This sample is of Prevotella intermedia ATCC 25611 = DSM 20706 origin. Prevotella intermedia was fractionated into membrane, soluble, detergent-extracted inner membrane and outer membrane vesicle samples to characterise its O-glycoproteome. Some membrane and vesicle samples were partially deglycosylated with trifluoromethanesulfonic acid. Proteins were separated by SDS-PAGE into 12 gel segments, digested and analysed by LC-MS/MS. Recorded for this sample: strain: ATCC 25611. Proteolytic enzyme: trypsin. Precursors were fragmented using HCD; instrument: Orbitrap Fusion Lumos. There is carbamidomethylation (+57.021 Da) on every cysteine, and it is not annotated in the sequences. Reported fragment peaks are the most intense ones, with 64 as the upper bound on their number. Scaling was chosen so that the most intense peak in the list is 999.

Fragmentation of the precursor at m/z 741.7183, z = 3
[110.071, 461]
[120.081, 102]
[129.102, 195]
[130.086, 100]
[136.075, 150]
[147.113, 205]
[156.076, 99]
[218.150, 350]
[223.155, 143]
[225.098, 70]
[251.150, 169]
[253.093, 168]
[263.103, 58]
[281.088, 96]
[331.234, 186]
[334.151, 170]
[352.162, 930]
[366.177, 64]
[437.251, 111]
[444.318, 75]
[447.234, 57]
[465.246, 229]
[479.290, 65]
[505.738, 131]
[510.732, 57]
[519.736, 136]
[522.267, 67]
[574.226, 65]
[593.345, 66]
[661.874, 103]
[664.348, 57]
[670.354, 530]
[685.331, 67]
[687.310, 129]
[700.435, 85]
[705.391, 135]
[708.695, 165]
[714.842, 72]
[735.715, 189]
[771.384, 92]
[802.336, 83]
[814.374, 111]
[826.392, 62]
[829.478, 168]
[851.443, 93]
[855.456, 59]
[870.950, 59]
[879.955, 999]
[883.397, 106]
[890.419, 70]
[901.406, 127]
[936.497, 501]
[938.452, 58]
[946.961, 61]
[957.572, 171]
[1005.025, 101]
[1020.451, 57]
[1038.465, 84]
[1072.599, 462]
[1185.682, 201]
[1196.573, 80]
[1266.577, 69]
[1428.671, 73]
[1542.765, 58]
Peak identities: 147.11 y1 +K; 218.15 y2 +A; 331.23 y3 +L; 444.32 y4 +L; 700.44 y6 +QQ; 829.48 y7 +E; 957.57 y8 +K; 479.29 y8++; 1072.60 y9 +D; 1185.68 y10 +I; 593.35 y10++; 661.87 y11++ +H; 705.39 y12++ +S; 851.44 y14++ +YE; 879.96 y15++ +G; 936.50 y16++ +L; 1005.03 y17++ +H; 670.35 y17+++; 708.70 y18+++ +D; 352.16 b3 +VDH; 465.25 b4 +L; 522.27 b5 +G; 685.33 b6 +Y; 814.37 b7 +E; 901.41 b8 +S; 1038.47 b9 +H; 519.74 b9++; 1266.58 b11 +ID; 826.39 b14++ +KEQ; 890.42 b15++ +Q; 946.96 b16++ +L; 129.10 y1-H2O; 130.09 y1-NH3; 870.95 y15-H2O++; 334.15 b3-H2O; 447.23 b4-H2O; 883.40 b8-H2O; 1020.45 b9-H2O; 510.73 b9-H2O++; 938.45 b16-NH3++; 437.25 a4; 735.72 p-H2O+++; 223.16 internal HL-CO; 225.10 internal SH; 251.15 internal HL; 253.09 internal DH; 366.18 internal DHL; 110.07 imm H; 136.08 imm Y
Assignment: VDHLGYESHIDKEQQLLAK
Match probability: 99%
Modified residues: none | Chemical formula: C98H155N27O32 | Backbone bonds with an ion: 18 of 18 | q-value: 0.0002 | Precursor neutral mass: 2222.133 Da | Order taken from the database: none